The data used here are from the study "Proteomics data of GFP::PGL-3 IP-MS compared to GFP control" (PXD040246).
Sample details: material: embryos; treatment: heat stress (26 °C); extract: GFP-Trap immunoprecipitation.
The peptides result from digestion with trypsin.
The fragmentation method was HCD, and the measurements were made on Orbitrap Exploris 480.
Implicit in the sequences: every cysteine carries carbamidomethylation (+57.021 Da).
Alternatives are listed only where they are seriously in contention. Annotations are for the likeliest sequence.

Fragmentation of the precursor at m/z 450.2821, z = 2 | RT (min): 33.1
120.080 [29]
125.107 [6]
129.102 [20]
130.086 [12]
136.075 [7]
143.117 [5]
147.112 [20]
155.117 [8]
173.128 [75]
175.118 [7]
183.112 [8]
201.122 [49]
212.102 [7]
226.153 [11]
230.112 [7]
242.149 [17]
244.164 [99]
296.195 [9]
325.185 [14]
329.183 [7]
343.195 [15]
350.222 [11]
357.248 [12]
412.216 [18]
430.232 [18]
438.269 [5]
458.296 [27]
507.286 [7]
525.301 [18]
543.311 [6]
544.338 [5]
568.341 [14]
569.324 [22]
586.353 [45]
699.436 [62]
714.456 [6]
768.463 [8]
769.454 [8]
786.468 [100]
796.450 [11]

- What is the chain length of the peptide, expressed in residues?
  A total of 8 residues.

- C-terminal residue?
  Lysine, symbol K.

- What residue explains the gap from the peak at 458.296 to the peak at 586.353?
  The observed gap, 128.057, agrees with the residue mass of glutamine (Q), 128.059.

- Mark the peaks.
  147.112 y(1) +K
244.164 y(2) +P
357.248 y(3) +L
458.296 y(4) +T
586.353 y(5) +Q
699.436 y(6) +I
350.222 y(6)^2
786.468 y(7) +S
201.122 b(2) +LS
543.311 b(5) +IQT
129.102 y(1)-H2O
130.086 y(1)-NH3
226.153 y(2)-H2O
568.341 y(5)-H2O
569.324 y(5)-NH3
768.463 y(7)-H2O
183.112 b(2)-H2O
296.195 b(3)-H2O
525.301 b(5)-H2O
173.128 a(2)
212.102 QT-H2O internal
230.112 QT internal
242.149 IQ internal
325.185 IQT-H2O internal
329.183 SIQ internal
343.195 IQT internal

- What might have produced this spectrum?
  LSIQTLPK
Confidence: 99%

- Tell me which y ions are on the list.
  y1, y2, y3, y4, y5, y6 and y7.

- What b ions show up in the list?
  b2 and b5.

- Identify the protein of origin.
  Retinoblastoma-like protein homolog lin-35 (lin-35, G5EDT1), residues 925 to 932.